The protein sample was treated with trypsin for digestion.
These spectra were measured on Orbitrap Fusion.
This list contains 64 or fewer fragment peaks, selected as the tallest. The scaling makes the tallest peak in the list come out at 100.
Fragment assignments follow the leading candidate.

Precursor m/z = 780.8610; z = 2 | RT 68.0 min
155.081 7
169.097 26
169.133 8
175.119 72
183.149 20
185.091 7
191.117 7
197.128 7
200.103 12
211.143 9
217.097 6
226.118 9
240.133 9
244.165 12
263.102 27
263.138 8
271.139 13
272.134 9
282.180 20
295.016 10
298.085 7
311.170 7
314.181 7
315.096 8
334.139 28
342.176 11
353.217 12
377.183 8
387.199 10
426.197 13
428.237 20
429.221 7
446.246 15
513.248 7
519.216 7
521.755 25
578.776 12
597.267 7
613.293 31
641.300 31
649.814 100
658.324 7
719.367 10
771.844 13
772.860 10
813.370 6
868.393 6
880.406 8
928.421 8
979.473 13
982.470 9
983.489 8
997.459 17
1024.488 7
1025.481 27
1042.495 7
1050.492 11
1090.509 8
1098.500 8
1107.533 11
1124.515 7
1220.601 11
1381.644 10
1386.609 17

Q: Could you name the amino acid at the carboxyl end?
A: R, arginine.

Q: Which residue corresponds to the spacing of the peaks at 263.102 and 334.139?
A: The interval measures 71.037 and matches alanine (A), residue mass 71.037.

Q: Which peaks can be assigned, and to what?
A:
175.119 y1
446.246 y3
658.324 y5
1042.495 y8
521.755 y8²⁺
578.776 y9²⁺
649.814 y11²⁺
263.102 b2
334.139 b3
519.216 b5
1386.609 b12
272.134 y2-H2O
428.237 y3-H2O
429.221 y3-NH3
641.300 y5-NH3
928.421 y7-NH3
1024.488 y8-H2O
1025.481 y8-NH3
597.267 internal PTWPD

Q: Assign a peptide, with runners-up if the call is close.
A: FDAANPTWPDRDR (0.99)
Probable second peptide in the scan: APAPIAAPVNDPPMHGAKPADTPSAEPEPDR (4+), giving b2 169.097, b3 240.133, y3 387.199, y5 613.293, y7 813.370, y9 997.459, y10 1098.500